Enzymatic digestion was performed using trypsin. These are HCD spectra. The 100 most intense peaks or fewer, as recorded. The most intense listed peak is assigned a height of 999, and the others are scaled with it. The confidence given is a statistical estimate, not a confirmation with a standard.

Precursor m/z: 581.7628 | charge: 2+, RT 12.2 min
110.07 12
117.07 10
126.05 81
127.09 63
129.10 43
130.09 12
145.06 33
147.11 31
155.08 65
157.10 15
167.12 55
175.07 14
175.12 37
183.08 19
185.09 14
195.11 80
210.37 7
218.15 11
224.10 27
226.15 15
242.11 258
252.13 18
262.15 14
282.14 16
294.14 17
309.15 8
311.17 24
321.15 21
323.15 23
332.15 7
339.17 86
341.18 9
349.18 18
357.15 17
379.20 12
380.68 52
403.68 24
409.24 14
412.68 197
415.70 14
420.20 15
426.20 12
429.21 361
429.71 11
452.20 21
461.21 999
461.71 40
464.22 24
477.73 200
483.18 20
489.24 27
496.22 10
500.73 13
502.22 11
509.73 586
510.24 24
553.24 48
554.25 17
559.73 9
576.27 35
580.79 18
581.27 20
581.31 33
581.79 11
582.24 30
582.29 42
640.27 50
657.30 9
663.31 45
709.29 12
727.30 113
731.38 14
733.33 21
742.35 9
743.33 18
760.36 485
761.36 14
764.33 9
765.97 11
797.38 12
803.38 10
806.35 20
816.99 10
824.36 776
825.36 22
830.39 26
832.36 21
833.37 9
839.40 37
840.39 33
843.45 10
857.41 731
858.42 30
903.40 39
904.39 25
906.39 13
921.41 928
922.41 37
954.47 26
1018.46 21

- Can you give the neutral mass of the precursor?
  1161.511 Da, the result of (m/z minus 1.00728) times 2.

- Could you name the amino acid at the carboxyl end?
  Arginine (R).

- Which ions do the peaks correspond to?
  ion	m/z
y9++	461.21
y9+	921.41
y8+	824.36
y9-CH4SO+	857.41
y10++	509.73
y8-CH4SO+	760.36
y9-CH4SO++	429.21
b3+	242.11
y10-CH4SO++	477.73
y8++	412.68
y7+	727.30
b4+	339.17
internal PP	195.11
internal GP	155.08
internal GP-CO	127.09
internal PP-CO	167.12
y8-CH4SO++	380.68
y6+	640.27
y5+	553.24
y7-CH4SO+	663.31
y9++ isotope	461.71
y9-H2O+	903.40
y9+ isotope	922.41
y1+	175.12
y6-CH4SO+	576.27
b2+	145.06
y9-CH4SO+ isotope	858.42
b3-H2O+	224.10
y5-CH4SO+	489.24
y10-CH4SO+	954.47
y9-NH3+	904.39
y10++ isotope	510.24
a4+	311.17
y8-H2O++	403.68
y8+ isotope	825.36
y10+	1018.46
y9-H2O++	452.20
b4-H2O+	321.15
y8-H2O+	806.35
internal GPP	252.13
y3+	349.18
internal PPS	282.14
internal PS-CO	157.10
internal SS	175.07
y8-CH4SO+ isotope	761.36
y2+	262.15
internal PS	185.09
y10-H2O++	500.73
y7-H2O+	709.29
internal PPPS	379.20
internal PPSSG	426.20
y9-CH4SO++ isotope	429.71
y4+	496.22
a2+	117.07
y3-NH3+	332.15

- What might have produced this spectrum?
  SGPPPSSGM(ox)SSR (confidence 99%)

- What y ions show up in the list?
  y1, y2, y3, y4, y5, y6, y7, y8, y9 and y10.

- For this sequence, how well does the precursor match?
  Computed m/z 581.7615, giving +2.2 ppm error.